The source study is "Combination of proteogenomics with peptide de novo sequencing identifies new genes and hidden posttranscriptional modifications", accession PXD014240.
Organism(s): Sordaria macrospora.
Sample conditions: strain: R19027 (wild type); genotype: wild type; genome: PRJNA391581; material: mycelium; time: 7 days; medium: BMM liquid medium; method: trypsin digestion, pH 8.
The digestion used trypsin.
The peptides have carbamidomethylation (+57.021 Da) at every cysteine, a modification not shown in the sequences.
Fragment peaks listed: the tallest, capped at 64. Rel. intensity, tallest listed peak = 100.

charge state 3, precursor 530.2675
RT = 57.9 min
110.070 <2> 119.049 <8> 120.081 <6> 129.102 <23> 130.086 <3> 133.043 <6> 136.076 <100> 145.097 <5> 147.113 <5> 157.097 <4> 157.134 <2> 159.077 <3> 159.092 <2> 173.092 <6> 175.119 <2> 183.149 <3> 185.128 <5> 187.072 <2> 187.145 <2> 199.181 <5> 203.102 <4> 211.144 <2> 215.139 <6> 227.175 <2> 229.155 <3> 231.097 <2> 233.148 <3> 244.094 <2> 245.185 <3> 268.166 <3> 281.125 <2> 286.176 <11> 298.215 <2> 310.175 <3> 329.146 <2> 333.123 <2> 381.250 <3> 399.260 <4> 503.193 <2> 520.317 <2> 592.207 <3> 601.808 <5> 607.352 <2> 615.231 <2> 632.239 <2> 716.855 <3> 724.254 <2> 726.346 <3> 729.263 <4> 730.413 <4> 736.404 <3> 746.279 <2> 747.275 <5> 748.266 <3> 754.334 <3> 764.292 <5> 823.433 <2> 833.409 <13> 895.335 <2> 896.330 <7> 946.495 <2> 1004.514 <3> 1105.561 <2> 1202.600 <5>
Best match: GVTEPTFVESPLYK + a sodium ion in place of a proton (+21.982 Da) (site open)
Certainty: likely
Could also be: none
Precursor neutral mass: 1587.781 Da
Assigned peaks:
136.076 → Y immonium
129.102 → a(2)
120.081 → F immonium
601.808 → y(10)^2+
1202.600 → y(10)
147.113 → y(1)
203.102 → internal TE-28
157.097 → b(2)
310.175 → y(2)
183.149 → internal PL-28
130.086 → y(1)-17
1004.514 → y(8)
716.855 → y(12)^2+
211.144 → internal PL
231.097 → internal TE
1105.561 → y(9)
520.317 → y(4)
607.352 → y(5)